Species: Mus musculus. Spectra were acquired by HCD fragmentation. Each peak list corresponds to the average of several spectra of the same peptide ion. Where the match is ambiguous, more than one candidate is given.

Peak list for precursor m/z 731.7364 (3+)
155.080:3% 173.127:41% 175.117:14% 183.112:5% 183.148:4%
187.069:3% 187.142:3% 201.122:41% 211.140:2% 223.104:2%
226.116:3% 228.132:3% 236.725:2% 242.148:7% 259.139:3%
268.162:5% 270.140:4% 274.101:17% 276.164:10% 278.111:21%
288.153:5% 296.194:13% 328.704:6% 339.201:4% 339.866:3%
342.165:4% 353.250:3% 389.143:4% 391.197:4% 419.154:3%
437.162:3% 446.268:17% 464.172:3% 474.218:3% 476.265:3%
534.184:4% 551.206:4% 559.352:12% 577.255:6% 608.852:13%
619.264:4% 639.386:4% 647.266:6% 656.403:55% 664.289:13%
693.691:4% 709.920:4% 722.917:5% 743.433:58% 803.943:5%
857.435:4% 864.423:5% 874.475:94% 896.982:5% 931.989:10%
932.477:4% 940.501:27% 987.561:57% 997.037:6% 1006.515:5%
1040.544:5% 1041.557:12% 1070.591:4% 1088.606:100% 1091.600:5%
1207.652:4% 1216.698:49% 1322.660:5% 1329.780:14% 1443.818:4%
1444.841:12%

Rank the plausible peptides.
LSISGEYNLKTLMSPLGITR (prob. 0.99)

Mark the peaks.
1088.606 (y10+) | 874.475 (y8+) | 743.433 (y7+) | 987.561 (y9+) | 656.403 (y6+) | 1216.698 (y11+) | 173.127 (a2+) | 201.122 (b2+) | 940.501 (y17++) | 278.111 (int. YN) | 274.101 (int. SGE) | 446.268 (y4+) | 175.117 (y1+) | 1329.780 (y12+) | 296.194 (b3-H2O+) | 608.852 (y11++) | 559.352 (y5+) | 276.164 (y2+) | 931.989 (y17-NH3++) | 997.037 (y18++) | 328.704 (y6++) | 288.153 (int. SIS) | 183.112 (b2-H2O+) | 268.162 (int. PLG) | 803.943 (y14++) | 1040.544 (y19++) | 896.982 (y16++) | 391.197 (int. YNL) | 1443.818 (y13+) | 932.477 (y17-NH3++ isotope) | 183.148 (int. PL-CO) | 1070.591 (y10-H2O+) | 270.140 (int. SIS-H2O) | 259.139 (y2-NH3+) | 464.172 (int. GEYN) | 437.162 (int. SGEY) | 187.069 (int. GE) | 228.132 (int. NL) | 211.140 (int. PL)

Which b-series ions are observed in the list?
b2.